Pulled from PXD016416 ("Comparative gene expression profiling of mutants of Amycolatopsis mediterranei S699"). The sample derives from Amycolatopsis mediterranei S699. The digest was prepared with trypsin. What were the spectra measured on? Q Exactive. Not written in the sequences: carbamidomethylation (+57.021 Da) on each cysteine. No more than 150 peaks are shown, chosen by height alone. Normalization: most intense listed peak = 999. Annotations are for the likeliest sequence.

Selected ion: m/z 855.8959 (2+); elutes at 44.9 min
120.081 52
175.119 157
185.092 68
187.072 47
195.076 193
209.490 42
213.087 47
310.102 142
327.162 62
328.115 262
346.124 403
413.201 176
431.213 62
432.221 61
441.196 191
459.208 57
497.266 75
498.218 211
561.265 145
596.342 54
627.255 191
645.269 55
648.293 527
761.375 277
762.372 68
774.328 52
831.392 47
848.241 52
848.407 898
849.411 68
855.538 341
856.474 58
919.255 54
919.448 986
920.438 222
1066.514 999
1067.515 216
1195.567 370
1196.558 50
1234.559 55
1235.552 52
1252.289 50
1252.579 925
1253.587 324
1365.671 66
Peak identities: 175.119 is y(1) +R, 561.265 is y(4) +EQE, 648.293 is y(5) +S, 761.375 is y(6) +L, 848.407 is y(7) +S, 919.448 is y(8) +A, 1066.514 is y(9) +F, 1195.567 is y(10) +E, 1252.579 is y(11) +G, 1365.671 is y(12) +L, 346.124 is b(3) +ETD, 459.208 is b(4) +L, 645.269 is b(6) +GE, 831.392 is y(7)-NH3, 1234.559 is y(11)-H2O, 213.087 is b(2)-H2O, 328.115 is b(3)-H2O, 441.196 is b(4)-H2O, 498.218 is b(5)-H2O, 627.255 is b(6)-H2O, 774.328 is b(7)-H2O, 431.213 is a(4), 187.072 is int GE, 120.081 is immonium F, 849.411 is y(7) 13C, 1067.515 is y(9) 13C, 1235.552 is y(11)-H2O 13C, 1253.587 is y(11) 13C
Suggested sequence: ETDLGEFASLSEQER (99%)
Modified residues: none
Molecular formula: C71H111N19O30
Calculated monoisotopic mass: 1709.7744 Da
Intensity explained: 81%
Bond coverage: 10 of 14
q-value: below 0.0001
Protein: Beta-lactamase class B (RAM_02025, A0A9R0NQR1)
Residues: 250-264
Species: Amycolatopsis mediterranei
Neutral mass: 1709.777 Da
Stretches of unproven order: E1-D3, E12-E14